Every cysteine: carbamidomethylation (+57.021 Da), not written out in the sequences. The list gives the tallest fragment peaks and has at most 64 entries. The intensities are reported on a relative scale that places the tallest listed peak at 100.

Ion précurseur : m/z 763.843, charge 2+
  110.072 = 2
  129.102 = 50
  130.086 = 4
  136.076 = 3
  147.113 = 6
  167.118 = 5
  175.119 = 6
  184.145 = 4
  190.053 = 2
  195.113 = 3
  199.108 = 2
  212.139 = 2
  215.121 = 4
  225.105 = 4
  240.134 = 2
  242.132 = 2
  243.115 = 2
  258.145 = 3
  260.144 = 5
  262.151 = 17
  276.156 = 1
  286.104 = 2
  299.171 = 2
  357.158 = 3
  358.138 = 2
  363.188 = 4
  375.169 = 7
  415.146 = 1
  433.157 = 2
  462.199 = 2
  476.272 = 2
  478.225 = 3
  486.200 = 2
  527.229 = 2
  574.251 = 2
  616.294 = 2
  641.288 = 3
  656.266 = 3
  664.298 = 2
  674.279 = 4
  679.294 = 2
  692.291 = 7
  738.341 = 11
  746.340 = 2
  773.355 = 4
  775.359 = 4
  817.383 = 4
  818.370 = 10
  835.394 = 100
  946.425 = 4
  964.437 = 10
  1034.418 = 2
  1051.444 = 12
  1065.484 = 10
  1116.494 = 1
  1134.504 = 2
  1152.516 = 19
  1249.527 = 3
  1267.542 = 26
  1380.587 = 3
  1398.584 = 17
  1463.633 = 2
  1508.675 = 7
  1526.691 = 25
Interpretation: KMDSTEPPYSESR
Confidence: near certain
Modified residues: none; Molecular formula: C63H99N17O25S; Monoisotopic mass: 1525.6719 Da; Bonds covered: 11 of 12; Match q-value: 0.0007; Measured neutral mass: 1525.671 Da; Specificity: one end was not made by the enzyme; Order taken from the database: S10-E11
Marked peaks: y7 835.394 | y11 1267.542 | y10 1152.516 | y12 1398.584 | y2 262.151 | y6 738.341 | y8 964.437 | y7-NH3 818.370 | y9 1065.484 | b3 375.169 | b6 692.291 | y1 175.119 | b2 260.144 | int PP-CO 167.118 | b6-H2O 674.279 | y7-H2O 817.383 | y8-H2O 946.425 | y4 478.225 | b3-H2O 357.158 | y11-H2O 1249.527 | immonium Y 136.076 | int PP 195.113 | y5 641.288 | int PPYSE 574.251 | y10-H2O 1134.504 | b2-NH3 243.115 | a6 664.298 | b2-H2O 242.132 | b4 462.199 | int DSTE 433.157

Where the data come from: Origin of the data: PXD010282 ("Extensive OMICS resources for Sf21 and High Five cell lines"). Species listed for the study: Spodoptera frugiperda and Trichoplusia ni. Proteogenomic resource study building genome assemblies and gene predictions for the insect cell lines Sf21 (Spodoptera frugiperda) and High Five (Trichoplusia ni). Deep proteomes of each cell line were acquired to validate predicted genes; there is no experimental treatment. Sample details: strain: Sf21; material: cells; extract: tryptic peptides, high pH reversed-phase prefractionated; method: MaxQuant Andromeda peak list, HCD FTMS. enzyme=trypsin. Processing: isotope clusters collapsed and converted to charge 1; other peaks left as measured.